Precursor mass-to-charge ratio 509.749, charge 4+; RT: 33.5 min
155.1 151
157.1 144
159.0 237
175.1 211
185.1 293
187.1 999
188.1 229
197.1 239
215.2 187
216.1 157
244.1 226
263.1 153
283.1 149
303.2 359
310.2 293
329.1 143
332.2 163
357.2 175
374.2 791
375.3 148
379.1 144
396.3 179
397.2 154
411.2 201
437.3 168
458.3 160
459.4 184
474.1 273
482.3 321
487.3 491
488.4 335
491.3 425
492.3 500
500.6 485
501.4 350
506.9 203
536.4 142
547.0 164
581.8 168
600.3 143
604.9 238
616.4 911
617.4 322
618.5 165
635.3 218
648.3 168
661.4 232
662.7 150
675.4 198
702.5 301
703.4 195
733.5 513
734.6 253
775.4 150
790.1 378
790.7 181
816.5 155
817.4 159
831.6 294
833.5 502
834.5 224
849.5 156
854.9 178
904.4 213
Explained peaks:
y1 +R: 175.1
y3 +GA: 303.2
y4 +A: 374.2
y5 +I: 487.3
y6 +E: 616.4
y14 2+: 733.5
y15 2+ +I: 790.1
b2 +DV: 215.2
b3 +N: 329.1
b4 +E: 458.3
b11 2+: 604.9
b12 2+ +L: 661.4
b14 2+ +VE: 775.4
y4-NH3: 357.2
b2-H2O: 197.1
a2: 187.1
y4 13C: 375.3
y6 13C: 617.4
Leading candidate: DVNEIGACRM[+15.9949]CLVEIAGAR
Est. probability: 99%
Mods: oxidation on M10; Share of listed intensity explained: 39%; Bonds covered: 11 of 18; Observed mass: 2034.967 Da; Order taken from the database: D1-V2, G6-C11, G17-A18

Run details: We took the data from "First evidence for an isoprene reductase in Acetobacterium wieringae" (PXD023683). Sample details: organism: enrichment culture (Acetobacterium wieringae and Comamonas sp.); material: cells; medium: H2/bicarbonate minimal medium; treatment: isoprene; time: 10 days. The digestion used trypsin. Peptides were fragmented with HCD and the spectra were recorded on Orbitrap Fusion Lumos. The fragment scans are low resolution (about ±0.5 m/z).